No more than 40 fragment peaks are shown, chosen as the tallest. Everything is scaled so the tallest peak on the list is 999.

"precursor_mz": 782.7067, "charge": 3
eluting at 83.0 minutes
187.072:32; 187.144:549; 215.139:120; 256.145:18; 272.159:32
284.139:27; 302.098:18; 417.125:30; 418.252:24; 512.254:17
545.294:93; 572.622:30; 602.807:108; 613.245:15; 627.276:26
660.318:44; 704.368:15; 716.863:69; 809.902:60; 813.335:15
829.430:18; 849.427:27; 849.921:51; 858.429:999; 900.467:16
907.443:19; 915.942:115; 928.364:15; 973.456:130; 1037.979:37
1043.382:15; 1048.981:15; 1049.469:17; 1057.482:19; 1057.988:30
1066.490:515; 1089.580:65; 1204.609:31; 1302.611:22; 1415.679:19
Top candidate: TLGEDDPWLDDTAAWIERSR - 0.99
Modifications: none | Error: +2.5 ppm | Cleavages seen: 11 of 19 | Observed mass: 2345.098 Da
Fragment assignments:
internal GE	187.072
a2	187.144
b2	215.139
internal PW-CO	256.145
b3	272.159
internal PW	284.139
internal GED	302.098
internal GEDD	417.125
y3	418.252
internal DPWL	512.254
y9²⁺	545.294
y10²⁺	602.807
b6-H2O	613.245
internal PWLDD	627.276
y11²⁺	660.318
y12²⁺	716.863
y13²⁺	809.902
y6-NH3	829.430
y14-H2O²⁺	849.427
y14-NH3²⁺	849.921
y14²⁺	858.429
y7-NH3	900.467
y15²⁺	915.942
y16²⁺	973.456
y17²⁺	1037.979
y18-H2O²⁺	1057.482
y18-H2O²⁺ iso1	1057.988
y18²⁺	1066.490
y9	1089.580
y10	1204.609
y11-NH3	1302.611

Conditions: Sample from Homo sapiens. Recorded for this sample: strain: U2OS; treatment: hydroxyurea; time: 24 h; extract: His10-SUMO-2 conjugate purification (denaturing). The enzyme used for digestion was trypsin. Dissociation method: HCD.